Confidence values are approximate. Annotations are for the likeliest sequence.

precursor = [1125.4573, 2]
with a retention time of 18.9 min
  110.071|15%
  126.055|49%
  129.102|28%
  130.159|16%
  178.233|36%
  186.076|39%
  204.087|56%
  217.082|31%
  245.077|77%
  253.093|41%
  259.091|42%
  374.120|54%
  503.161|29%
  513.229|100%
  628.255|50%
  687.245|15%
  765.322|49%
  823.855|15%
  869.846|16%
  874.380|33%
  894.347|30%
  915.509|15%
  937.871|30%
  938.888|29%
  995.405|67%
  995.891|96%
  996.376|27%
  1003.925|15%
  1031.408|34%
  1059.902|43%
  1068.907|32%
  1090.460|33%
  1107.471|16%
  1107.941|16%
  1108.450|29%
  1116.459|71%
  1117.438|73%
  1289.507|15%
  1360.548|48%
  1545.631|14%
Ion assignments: 110.071 Imm-H; 217.082 a2+; 245.077 b2+; 253.093 HD internal; 259.091 EE internal; 374.120 b3+; 503.161 b4+; 513.229 y4+; 628.255 y5+; 687.245 b6-H2O+; 765.322 y6+; 823.855 y14++; 874.380 y15++; 894.347 y7+; 937.871 b16++; 938.888 y16++; 995.405 b17++; 1031.408 y8+; 1059.902 b18++; 1090.460 b10+; 1116.459 parent-H2O++; 1289.507 y10+; 1360.548 y11+; 1545.631 y13+
Peptide call: DEEETTGKAEEHEHDHDEL
Certainty: confident
PTMs: none; Precursor error: +0.4 ppm; Bonds covered: 16 of 18; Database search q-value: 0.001; Protein match: Calreticulin (LOC103507061, A0A3Q0IT49); Position in protein: 361-379; Taxon: Diaphorina citri; Precursor neutral mass: 2248.900 Da

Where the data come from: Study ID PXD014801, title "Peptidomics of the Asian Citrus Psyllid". The analysed material came from Diaphorina citri. The study develops methods to extract endogenous peptides from the Asian citrus psyllid, the insect vector of the bacteria causing Huanglongbing, and describes its native peptidome with a focus on candidate neuropeptides. Phenol, chloroform/methanol and TCA/acetone extraction methods were compared. The workflow contained no protease digestion step. The instrument used was Orbitrap Fusion Lumos.